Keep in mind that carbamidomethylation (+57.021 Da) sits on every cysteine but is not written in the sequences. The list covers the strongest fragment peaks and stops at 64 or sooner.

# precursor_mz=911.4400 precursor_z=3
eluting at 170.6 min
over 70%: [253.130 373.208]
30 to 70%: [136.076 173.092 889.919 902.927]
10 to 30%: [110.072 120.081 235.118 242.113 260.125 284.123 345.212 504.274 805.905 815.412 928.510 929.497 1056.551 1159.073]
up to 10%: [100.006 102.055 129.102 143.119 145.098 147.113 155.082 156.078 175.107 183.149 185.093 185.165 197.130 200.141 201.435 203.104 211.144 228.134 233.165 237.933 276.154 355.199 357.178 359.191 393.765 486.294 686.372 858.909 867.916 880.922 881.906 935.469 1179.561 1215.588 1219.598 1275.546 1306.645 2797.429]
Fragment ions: E immonium 102.055; H immonium 110.072; y1-H2O 129.102; Y immonium 136.076; a2 145.098; y1 147.113; b2-H2O 155.082; b2 173.092; y2 276.154; b3-H2O 284.123; y3-H2O 355.199; y3 373.208; y4 486.294; y6 686.372; y7 815.412; y8 928.510; y9 1056.551; y20^2 1215.588; y10 1219.598; y11 1306.645
Likeliest peptide: ATENCVCILHNLSYQLEAELPEK selected as M+1, probability 70%; else ATENCVCILHN(+0.98)LSYQLEAELPEK, probability 20%
The 1 Da shift has two readings: isotope or deamidation.
Source protein: Plakophilin-2 (PKP2, Q99959) | Residues: 603-625 | Protein's organism: Homo sapiens | Precursor neutral mass: 2731.298 Da (M+1 peak)

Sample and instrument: The sample was taken from Homo sapiens. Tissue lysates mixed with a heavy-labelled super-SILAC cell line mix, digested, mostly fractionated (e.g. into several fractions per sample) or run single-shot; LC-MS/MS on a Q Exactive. Recorded for this sample: strain: MCF7; material: cell line. Protease for the digest: trypsin. Fragmentation used: HCD.